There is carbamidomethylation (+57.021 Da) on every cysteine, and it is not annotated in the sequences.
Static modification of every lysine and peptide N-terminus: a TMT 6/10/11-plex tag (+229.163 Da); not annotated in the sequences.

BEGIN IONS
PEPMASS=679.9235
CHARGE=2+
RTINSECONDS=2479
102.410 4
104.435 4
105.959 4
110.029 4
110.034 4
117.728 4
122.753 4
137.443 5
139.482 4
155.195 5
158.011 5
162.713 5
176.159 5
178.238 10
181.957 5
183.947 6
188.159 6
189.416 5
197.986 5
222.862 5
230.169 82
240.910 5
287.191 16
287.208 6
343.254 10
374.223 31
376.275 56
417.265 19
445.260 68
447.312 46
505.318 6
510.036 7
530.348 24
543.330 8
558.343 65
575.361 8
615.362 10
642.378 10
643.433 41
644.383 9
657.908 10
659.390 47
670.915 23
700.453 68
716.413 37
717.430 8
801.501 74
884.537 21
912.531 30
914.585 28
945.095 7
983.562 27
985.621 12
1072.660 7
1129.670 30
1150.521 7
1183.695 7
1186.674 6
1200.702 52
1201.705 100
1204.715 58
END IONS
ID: GSAITGPVAK
Assignment confidence: 99%
Next best: n/a
Elemental formula: C55[13C]8H109N13[15N]2O17 | Precursor mass error: -0.8 ppm | Intensity explained: 64% | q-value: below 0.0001 | Order not fixed by the main ion series: P7-V8
Ion assignments: tag ion 230.17; b1 287.19; b2 374.22; y1 376.28; a3 417.27; b3 445.26; y2 447.31; a4 530.35; b4 558.34; y4 643.43; b5 659.39; prec-H2O++ 670.92; y5 700.45; b6 716.41; y6 801.50; a8 884.54; b8 912.53; y7 914.59; b9 983.56; y8 985.62; y9 1072.66

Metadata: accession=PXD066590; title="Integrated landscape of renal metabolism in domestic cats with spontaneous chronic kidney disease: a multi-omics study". Species of origin: Felis catus. Recorded for this sample: material: kidney cortex. Digestion protease: trypsin. Acquisition was done on Orbitrap Fusion Lumos.